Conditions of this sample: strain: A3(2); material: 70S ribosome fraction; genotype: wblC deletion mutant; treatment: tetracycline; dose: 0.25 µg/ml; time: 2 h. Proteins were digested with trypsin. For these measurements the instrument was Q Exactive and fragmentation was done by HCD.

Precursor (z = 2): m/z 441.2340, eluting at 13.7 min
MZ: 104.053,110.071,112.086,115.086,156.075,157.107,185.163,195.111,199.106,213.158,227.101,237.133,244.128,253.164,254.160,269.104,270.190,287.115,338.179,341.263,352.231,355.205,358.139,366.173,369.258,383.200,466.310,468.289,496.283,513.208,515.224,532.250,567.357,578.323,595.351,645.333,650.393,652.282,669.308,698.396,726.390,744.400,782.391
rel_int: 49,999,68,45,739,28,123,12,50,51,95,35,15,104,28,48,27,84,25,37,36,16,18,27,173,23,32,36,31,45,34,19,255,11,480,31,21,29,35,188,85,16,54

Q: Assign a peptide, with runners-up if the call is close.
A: VLRPEMH (confidence 0.99)

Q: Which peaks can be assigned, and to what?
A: [(104.053, "immonium M"), (110.071, "immonium H"), (112.086, "immonium R-NH3"), (156.075, "y1"), (185.163, "a2"), (199.106, "PE-CO internal"), (213.158, "b2"), (227.101, "PE internal"), (254.160, "RP internal"), (269.104, "y2-H2O"), (270.190, "LR internal"), (287.115, "y2"), (341.263, "a3"), (352.231, "b3-NH3"), (358.139, "PEM internal"), (369.258, "b3"), (383.200, "RPE internal"), (466.310, "b4"), (496.283, "LRPE internal"), (513.208, "y4"), (567.357, "a5"), (578.323, "b5-NH3"), (595.351, "b5"), (652.282, "y5-NH3"), (669.308, "y5"), (698.396, "a6"), (726.390, "b6"), (782.391, "y6")]